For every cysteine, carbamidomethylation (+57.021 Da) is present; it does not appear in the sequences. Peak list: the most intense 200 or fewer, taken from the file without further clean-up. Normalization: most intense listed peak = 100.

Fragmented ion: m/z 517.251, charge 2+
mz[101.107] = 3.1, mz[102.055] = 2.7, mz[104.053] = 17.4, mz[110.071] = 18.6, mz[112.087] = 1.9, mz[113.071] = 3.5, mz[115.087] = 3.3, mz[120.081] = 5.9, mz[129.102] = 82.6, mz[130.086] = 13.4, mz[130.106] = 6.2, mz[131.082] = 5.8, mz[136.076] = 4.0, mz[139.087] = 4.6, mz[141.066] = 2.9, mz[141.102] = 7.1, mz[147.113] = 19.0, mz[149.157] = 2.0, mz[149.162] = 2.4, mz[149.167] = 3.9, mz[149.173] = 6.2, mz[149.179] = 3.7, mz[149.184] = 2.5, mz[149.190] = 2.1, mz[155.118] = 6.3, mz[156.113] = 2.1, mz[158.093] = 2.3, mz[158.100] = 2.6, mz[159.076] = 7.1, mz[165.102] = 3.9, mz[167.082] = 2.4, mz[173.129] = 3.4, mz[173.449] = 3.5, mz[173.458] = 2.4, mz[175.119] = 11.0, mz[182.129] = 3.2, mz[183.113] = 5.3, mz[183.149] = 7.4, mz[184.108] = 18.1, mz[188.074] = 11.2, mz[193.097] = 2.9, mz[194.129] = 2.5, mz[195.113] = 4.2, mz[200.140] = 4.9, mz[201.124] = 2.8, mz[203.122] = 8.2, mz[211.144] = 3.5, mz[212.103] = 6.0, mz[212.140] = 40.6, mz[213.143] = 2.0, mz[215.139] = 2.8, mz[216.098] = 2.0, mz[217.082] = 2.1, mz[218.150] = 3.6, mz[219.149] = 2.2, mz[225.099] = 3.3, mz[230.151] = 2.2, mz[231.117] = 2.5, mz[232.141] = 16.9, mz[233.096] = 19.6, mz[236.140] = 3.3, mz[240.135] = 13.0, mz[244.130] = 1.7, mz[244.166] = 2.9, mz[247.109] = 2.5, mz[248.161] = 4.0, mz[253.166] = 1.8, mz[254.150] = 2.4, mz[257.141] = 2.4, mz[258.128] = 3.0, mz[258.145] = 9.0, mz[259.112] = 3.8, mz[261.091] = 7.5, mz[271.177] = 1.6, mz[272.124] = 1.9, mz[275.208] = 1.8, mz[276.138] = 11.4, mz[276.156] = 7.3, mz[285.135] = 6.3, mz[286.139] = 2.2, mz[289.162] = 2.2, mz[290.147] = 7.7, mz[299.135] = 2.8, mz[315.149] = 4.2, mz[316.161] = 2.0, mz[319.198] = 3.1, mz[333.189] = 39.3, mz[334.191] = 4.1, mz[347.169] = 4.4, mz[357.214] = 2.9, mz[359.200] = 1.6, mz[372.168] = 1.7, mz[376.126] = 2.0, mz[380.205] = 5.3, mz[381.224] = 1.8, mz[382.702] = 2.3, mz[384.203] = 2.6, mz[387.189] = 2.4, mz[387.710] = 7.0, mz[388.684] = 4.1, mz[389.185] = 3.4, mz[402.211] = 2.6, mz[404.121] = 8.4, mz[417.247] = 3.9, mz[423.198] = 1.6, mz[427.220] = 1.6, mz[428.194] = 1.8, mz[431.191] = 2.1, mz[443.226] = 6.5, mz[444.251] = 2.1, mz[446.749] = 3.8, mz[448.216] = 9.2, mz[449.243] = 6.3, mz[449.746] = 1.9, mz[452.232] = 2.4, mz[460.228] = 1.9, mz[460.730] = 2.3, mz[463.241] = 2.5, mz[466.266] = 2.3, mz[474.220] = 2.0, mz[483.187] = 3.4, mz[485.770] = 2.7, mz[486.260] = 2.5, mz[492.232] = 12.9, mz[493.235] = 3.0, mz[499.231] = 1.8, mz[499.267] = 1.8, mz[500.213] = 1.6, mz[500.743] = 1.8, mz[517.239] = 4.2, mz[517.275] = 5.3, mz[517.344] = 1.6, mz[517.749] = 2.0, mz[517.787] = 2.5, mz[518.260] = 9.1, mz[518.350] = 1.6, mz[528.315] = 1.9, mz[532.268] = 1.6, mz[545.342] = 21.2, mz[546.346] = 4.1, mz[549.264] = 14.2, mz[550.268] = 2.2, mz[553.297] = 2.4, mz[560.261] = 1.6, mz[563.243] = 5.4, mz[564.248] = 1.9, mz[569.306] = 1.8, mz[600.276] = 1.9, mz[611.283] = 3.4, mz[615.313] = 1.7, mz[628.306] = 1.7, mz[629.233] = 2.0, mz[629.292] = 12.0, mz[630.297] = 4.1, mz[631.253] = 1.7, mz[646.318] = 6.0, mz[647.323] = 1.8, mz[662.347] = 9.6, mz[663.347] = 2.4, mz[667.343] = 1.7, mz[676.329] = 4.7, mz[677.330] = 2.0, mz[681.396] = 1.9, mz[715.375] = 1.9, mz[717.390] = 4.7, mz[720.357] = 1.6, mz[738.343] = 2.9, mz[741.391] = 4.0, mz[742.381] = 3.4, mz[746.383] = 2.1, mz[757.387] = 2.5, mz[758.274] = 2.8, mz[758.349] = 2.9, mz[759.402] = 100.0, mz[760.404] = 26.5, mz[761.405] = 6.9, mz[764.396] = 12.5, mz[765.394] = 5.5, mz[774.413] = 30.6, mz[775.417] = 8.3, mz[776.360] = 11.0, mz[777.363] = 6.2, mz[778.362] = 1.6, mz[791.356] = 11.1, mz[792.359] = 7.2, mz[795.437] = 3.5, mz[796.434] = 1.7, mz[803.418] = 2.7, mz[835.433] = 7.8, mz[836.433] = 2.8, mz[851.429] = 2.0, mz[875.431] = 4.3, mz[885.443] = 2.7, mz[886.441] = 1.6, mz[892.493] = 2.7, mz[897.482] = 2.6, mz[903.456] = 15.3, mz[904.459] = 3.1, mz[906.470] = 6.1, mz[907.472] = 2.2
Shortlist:
1) GTVFHSEEK: 99%
Modifications: none
Calculated mass: 1032.4876 Da
Explained intensity: 23%
Protein: Rubredoxin (rbr, D5RD91)
Position in protein: 141-149
Taxon: Fusobacterium nucleatum
Order taken from the database: G1-T2, S6-E7
Fragment assignments: 101.107 [immonium K] | 102.055 [immonium E] | 110.071 [immonium H] | 120.081 [immonium F] | 129.102 [y1-H2O] | 130.086 [y1-NH3] | 130.106 [y1-H2O 13C] | 131.082 [a2] | 141.066 [b2-H2O] | 147.113 [y1] | 159.076 [b2] | 230.151 [a3] | 240.135 [b3-H2O] | 258.145 [b3] | 276.156 [y2] | 315.149 [y5(2+)] | 387.189 [y3-H2O] | 388.684 [y6(2+)] | 389.185 [y6(2+) 13C] | 474.220 [y4-H2O] | 492.232 [y4] | 493.235 [y4 13C] | 611.283 [y5-H2O] | 629.292 [y5] | 630.297 [y5 13C] | 758.349 [b7] | 776.360 [y6] | 777.363 [y6 13C] | 778.362 [y6 13C2] | 875.431 [y7]

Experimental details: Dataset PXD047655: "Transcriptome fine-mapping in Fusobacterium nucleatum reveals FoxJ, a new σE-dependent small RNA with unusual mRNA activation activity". The sample was prepared from Fusobacterium nucleatum subsp. nucleatum ATCC 23726. Conditions of this sample: strain: ATCC 23726; material: cells; genome: NZ_CP028109.1. enzyme=trypsin. Instrument: Orbitrap Fusion; fragmentation: HCD.